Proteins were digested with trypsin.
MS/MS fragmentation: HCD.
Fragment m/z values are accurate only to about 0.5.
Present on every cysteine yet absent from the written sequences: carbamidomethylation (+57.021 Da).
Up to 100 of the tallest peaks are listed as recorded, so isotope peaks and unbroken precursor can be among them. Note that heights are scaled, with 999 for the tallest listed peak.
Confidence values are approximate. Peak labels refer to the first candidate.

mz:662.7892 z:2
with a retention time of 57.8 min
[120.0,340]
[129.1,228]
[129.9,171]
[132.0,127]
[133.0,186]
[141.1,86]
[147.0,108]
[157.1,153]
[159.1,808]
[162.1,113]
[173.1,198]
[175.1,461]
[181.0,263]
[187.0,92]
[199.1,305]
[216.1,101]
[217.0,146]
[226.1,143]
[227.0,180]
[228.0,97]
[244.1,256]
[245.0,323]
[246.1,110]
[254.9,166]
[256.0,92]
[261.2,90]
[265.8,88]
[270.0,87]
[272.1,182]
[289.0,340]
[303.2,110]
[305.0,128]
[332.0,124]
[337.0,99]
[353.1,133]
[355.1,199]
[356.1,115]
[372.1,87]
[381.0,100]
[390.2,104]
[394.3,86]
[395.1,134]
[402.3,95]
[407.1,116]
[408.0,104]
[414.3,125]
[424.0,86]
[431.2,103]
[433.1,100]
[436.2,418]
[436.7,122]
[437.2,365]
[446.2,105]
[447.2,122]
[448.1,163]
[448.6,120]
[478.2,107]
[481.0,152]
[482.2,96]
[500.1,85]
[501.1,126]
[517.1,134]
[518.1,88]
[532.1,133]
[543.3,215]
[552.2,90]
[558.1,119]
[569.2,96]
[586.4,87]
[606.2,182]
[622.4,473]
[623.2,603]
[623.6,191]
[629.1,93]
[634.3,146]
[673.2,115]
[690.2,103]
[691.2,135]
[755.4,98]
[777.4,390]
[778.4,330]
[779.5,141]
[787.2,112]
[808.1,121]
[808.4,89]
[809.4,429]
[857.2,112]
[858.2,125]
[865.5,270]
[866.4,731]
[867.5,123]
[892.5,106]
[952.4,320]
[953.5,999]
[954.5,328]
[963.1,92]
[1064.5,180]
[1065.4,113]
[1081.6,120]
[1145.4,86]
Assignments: 175.1 y1, 289.0 y2, 436.2 y3, 622.4 y4, 808.4 y5, 865.5 y6, 433.1 y6++, 952.4 y7, 245.0 b2, 517.1 b5, 157.1 y1-H2O, 272.1 y2-NH3, 227.0 b2-H2O, 355.1 b3-H2O, 500.1 b5-NH3, 217.0 a2, 120.0 F immonium, 159.1 W immonium
Interpretation: EDQSGWWFNR
Assignment confidence: 0.99
Mods: none; Mass error: +0.5 ppm; Matched intensity: 27%; Neutral mass: 1323.564 Da